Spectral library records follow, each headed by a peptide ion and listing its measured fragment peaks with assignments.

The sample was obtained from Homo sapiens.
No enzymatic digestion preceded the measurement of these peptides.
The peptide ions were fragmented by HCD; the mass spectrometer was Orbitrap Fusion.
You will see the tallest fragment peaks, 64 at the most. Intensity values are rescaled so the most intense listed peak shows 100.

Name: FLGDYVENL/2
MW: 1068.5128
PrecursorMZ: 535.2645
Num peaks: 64
84.045 18 E-H2O immonium
84.081 28
86.097 100 L/I immonium
87.056 12 N immonium
102.055 18 E immonium
104.053 4
110.072 6
118.087 5
120.081 50 F immonium
129.103 27
132.103 33 y1
136.076 52 Y immonium
143.119 6
159.093 8
166.087 5
173.481 8
183.114 5
187.109 6
187.145 10
191.104 4
199.182 5
201.125 4
212.093 9
226.084 5 int. EN-H2O
228.136 4 y2-H2O
229.120 17 y2-NH3
233.166 28 a2
235.146 7 int. YV-CO
243.135 5
244.094 5 int. EN
246.146 21 y2
261.162 13 b2
263.141 5 int. YV
286.142 7 int. LGD
294.147 17
299.064 5
334.178 4
336.122 10 int. GDY
340.153 5
357.180 4 y3-H2O
358.164 7 y3-NH3
375.191 8 y3
412.698 4
433.212 11 b4
435.191 4 int. GDYV
490.728 4
520.276 5
526.256 4
526.755 12 precursor-NH3++
532.368 4
540.322 4
548.277 4
568.281 9 a5
596.277 16 b5
636.290 4
667.350 6 a6
695.346 27 b6
767.339 5
809.377 6 y7
824.388 20 b7
843.500 5
921.407 13 b8-NH3
938.435 23 b8
939.421 25
ID confidence: 99%

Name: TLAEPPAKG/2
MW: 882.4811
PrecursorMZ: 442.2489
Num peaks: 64
84.044 3 E-H2O immonium
84.081 6 K-NH3 immonium
86.096 17 L/I immonium
98.060 2
98.096 1
101.071 11
102.055 1 E immonium
103.237 1
110.071 3
126.055 3
126.127 1
129.097 2
129.102 16
141.102 2 int. PA-CO
142.122 4
143.118 9
154.086 1
157.133 5 int. LA-CO
169.097 2 int. PA
169.134 2
171.113 2
173.092 2 int. AE-CO
173.482 6
181.098 1
185.128 4 int. LA
187.108 4 y2-NH3
187.144 100 a2
187.152 1
195.113 3 int. PP
200.139 3 int. AK
201.087 6 int. AE
204.134 9 y2
209.092 2
213.087 1
215.139 42 b2
215.151 2
227.114 1
235.142 2 y5++
266.150 6 int. PPA
275.171 3 y3
284.159 1
286.176 6 b3
297.192 5 int. PAK
298.142 1 int. AEP
306.144 2
356.666 7
372.224 14 y4
387.225 1 a4
394.245 11 int. PPAK
415.219 6 b4
433.242 4 precursor-H2O++
440.021 1
469.276 74 y5
474.068 1
580.307 4 y6-H2O
598.319 4 y6
600.336 1
636.451 1
669.356 69 y7
680.362 2 b7
699.364 2
712.326 2
755.919 1
782.437 2 y8
ID confidence: 99%

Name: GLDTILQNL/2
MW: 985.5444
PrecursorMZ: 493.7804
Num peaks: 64
80.054 8
84.044 8 Q-NH3 immonium
86.096 100 L/I immonium
87.044 6
87.055 7 N immonium
89.059 47
101.071 8 Q immonium
102.067 8
118.086 5
124.080 5
129.102 5
131.118 3
132.102 20 y1
133.086 41
143.118 64 a2
155.099 6
171.113 28 b2
175.107 8
177.112 23
187.108 3
187.144 12 int. TI-CO
189.087 4 int. DT-CO
199.071 5 int. DT-H2O
199.125 11
211.180 3
212.092 7
215.139 6 int. TI
217.082 8 int. DT
221.138 15
226.082 4
229.118 10 y2-NH3
242.150 13 int. LQ
243.109 3 int. QN
246.145 21 y2
265.164 3
284.160 4
286.140 10 b3
294.145 8
312.155 12 int. LDT-H2O
330.166 6 int. LDT
339.166 4
340.150 3
356.193 12 y3-H2O
357.177 10 y3-NH3
369.177 12 b4-H2O
374.203 15 y3
387.187 16 b4
443.251 5 int. LDTI
454.266 6
470.261 7 y4-NH3
472.277 9 a5
482.261 19 b5-H2O
484.774 3 precursor-H2O++
485.269 4 precursor-NH3++
487.288 26 y4
500.271 21 b5
595.345 7 b6-H2O
600.372 6 y5
613.356 13 b6
701.420 5 y6
741.414 10 b7
816.447 9 y7
855.456 9 b8
856.443 13
ID confidence: 99%